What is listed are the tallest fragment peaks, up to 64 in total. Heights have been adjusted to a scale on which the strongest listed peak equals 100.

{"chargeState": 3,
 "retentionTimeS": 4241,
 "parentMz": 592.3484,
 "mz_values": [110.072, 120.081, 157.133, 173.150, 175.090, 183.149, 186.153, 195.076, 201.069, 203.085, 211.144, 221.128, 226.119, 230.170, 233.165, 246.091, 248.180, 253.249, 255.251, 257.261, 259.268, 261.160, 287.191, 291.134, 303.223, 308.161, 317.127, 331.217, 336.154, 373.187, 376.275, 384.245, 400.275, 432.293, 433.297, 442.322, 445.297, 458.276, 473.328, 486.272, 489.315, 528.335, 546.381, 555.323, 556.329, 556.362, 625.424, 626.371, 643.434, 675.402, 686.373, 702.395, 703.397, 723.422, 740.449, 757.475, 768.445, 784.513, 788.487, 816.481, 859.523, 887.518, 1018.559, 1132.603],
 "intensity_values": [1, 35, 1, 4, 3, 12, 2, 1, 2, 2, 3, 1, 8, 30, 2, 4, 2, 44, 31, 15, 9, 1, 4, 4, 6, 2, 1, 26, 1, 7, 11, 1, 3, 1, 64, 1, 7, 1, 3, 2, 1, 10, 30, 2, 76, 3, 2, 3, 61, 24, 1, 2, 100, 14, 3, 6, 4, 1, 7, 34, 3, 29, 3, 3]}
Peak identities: y1 at 376.275 | y2 at 433.297 | y3 at 546.381 | y4 at 643.434 | y5 at 757.475 | b1 at 331.217 | b3 at 556.329 | b4 at 703.397 | b5 at 816.481 | b6 at 887.518 | b7 at 1018.559 | b8 at 1132.603 | y4-H2O at 625.424 | y5-NH3 at 740.449 | b4-NH3 at 686.373 | a1 at 303.223 | a2 at 400.275 | a3 at 528.335 | a4 at 675.402 | a5 at 788.487 | a6 at 859.523 | int AM-CO at 175.090 | int PL-CO at 183.149 | int AM at 203.085 | int PL at 211.144 | int PQ at 226.119 | int FL-CO at 233.165 | int MN at 246.091 | int FL at 261.160 | int AMN at 317.127 | int PQF at 373.187 | int PQFL at 486.272 | imm F at 120.081 | intact tag at 230.170
Putative IDs:
  [TMT6plex]-TPQFLAMNPLGK[TMT6plex] (0.99)
PTMs: a TMT 6/10/11-plex tag on the N-terminus and a TMT 6/10/11-plex tag on K12 | Molecular formula: C76[13C]8H137N17[15N]2O20S | Precursor mass error: +0.9 ppm | Protein match: Elongation factor 1-gamma (KIW84_040009, A0A9D4X517) | Neutral mass: 1774.023 Da | Residues whose order the peaks leave open: P2-Q3

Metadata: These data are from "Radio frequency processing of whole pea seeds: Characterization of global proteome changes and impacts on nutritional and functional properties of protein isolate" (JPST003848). The sample was prepared from Lathyrus oleraceus subsp. oleraceus. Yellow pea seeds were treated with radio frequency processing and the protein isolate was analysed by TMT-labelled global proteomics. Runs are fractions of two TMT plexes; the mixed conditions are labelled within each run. Sample details: material: seed protein isolate. The peptides result from digestion with trypsin. The instrument used was Q Exactive.